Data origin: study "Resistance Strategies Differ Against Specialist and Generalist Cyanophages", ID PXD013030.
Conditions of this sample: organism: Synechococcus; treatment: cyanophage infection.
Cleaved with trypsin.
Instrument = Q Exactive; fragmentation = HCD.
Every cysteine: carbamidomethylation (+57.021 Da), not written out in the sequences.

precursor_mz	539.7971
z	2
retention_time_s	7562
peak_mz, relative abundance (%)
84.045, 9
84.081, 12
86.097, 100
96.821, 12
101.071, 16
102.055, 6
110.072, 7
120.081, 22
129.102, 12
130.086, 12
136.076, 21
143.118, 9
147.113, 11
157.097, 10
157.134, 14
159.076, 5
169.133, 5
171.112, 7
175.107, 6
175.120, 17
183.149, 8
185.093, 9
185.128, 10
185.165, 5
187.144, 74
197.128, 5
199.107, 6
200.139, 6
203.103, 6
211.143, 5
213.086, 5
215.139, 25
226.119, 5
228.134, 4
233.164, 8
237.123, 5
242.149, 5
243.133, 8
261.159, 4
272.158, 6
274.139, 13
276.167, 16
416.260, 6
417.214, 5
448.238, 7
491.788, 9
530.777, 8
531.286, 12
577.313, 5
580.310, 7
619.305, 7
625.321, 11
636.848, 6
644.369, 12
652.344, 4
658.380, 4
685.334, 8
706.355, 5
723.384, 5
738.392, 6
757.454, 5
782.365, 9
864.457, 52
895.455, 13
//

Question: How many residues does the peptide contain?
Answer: Length: 9 residues.

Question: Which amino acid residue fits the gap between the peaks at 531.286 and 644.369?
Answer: Observed difference: 113.083. Matching residue: leucine or isoleucine (L/I). Residue mass: 113.084.

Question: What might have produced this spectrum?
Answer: TLGYIDQLR
Reliability: secure

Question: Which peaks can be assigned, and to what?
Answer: imm. L/I = 86.097 | a2 = 187.144 | y7 = 864.457 | b2 = 215.139 | imm. Y = 136.076 | y1 = 175.120 | imm. Q = 101.071 | y4 = 531.286 | y5 = 644.369 | imm. Q-NH3 = 84.045 | internal LG-CO = 143.118 | internal LG = 171.112 | b3 = 272.158 | y3 = 416.260 | internal QL = 242.149 | b4-H2O = 417.214 | b2-H2O = 197.128

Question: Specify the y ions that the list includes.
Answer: y1, y3, y4, y5 and y7.

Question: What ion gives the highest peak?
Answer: The identity of the m/z 86.097 peak is imm. L/I: the immonium ion of leucine or isoleucine.

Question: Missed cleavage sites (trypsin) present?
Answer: It has none.

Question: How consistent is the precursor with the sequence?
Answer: The expected m/z is 539.7982, making the error -2.0 ppm.